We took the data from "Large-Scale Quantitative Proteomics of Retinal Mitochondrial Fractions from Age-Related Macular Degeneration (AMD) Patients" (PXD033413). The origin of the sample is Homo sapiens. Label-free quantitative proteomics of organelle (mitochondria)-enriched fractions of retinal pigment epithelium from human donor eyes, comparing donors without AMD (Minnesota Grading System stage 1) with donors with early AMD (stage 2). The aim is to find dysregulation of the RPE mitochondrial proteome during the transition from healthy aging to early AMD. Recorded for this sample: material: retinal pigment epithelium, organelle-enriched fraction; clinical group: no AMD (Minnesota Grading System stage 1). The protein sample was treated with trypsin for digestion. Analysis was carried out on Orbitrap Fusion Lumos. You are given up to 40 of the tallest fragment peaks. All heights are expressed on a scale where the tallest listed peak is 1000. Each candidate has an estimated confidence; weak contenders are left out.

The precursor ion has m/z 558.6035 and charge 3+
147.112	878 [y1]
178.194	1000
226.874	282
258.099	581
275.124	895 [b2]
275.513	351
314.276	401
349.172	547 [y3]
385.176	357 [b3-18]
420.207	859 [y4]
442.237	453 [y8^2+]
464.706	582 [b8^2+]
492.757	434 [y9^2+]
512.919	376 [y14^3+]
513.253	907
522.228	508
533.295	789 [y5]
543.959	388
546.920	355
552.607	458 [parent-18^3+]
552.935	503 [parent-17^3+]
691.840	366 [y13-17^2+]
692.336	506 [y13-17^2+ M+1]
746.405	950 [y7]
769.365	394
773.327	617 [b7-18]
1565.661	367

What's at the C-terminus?
Lysine [K].

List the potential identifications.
{"HHQASETHNVIASDK": "99%"}